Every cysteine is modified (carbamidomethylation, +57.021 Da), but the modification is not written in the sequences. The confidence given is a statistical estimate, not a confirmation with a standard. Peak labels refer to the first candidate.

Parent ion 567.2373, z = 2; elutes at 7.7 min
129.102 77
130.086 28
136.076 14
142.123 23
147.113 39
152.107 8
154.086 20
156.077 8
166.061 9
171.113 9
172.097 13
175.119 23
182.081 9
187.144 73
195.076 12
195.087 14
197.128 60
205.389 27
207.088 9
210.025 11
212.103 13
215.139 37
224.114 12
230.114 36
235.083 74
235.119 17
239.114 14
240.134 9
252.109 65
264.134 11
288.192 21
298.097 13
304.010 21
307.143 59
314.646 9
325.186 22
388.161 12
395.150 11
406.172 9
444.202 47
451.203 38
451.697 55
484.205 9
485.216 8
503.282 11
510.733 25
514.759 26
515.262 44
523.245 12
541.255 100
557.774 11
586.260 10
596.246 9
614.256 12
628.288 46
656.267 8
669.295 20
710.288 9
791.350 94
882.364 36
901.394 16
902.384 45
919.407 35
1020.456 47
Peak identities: 136.076 is immonium Y | 182.081 is y1 | 224.114 is a2 | 235.083 is b2-NH3 | 252.109 is b2 | 388.161 is y3-H2O | 406.172 is y3 | 656.267 is y5 | 710.288 is b6-H2O | 882.364 is y7
Likeliest peptide: NHPESYHSY
Match confidence: low, 50%
Runners-up: something else (low, 50%)
Precursor neutral mass: 1132.460 Da

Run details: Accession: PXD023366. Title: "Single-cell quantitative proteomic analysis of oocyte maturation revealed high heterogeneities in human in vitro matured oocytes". This sample is of Homo sapiens origin. Enzymatic digestion was performed using trypsin. MS2 spectra: HCD, acquired on Q Exactive HF.